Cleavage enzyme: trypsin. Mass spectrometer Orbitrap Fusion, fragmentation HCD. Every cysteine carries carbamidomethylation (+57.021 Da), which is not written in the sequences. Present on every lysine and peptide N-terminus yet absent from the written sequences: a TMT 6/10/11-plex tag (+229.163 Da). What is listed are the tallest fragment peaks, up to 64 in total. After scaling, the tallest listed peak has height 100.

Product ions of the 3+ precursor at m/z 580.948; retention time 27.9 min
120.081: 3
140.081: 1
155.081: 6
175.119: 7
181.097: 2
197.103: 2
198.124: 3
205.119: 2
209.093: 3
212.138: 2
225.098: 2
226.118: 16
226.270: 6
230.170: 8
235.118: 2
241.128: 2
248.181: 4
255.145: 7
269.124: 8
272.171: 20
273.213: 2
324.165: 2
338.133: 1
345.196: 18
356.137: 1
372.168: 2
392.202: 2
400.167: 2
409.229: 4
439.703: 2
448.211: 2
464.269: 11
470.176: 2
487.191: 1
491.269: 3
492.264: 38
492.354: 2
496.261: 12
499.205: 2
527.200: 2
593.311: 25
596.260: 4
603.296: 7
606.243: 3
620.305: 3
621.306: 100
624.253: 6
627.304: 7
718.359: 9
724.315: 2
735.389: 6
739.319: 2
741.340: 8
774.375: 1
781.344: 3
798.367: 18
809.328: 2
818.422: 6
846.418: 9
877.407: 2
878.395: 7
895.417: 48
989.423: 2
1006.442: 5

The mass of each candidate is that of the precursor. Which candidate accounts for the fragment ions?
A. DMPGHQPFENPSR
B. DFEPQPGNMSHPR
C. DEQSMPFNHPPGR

DFEPQPGNMSHPR, option B. In terms of matched b and y ions, the counts are 5 for A, 15 for B and 2 for C.

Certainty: very high
Fragment annotation:
175.119 → y1
272.171 → y2
409.229 → y3
205.119 → y3++
496.261 → y4
627.304 → y5
741.340 → y6
798.367 → y7
895.417 → y8
448.211 → y8++
345.196 → b1
492.264 → b2
621.306 → b3
718.359 → b4
846.418 → b5
255.145 → y2-NH3
392.202 → y3-NH3
724.315 → y6-NH3
781.344 → y7-NH3
877.407 → y8-H2O
878.395 → y8-NH3
439.703 → y8-NH3++
1006.442 → y9-NH3
603.296 → b3-H2O
464.269 → a2
593.311 → a3
818.422 → a5
155.081 → internal-PG
197.103 → internal-SH-CO
198.124 → internal-PQ-CO
225.098 → internal-SH
226.118 → internal-PQ
235.118 → internal-HP
269.124 → internal-PGN
356.137 → internal-MSH
400.167 → internal-PGNM
624.253 → internal-PGNMSH
120.081 → imm(F)
230.170 → cleaved tag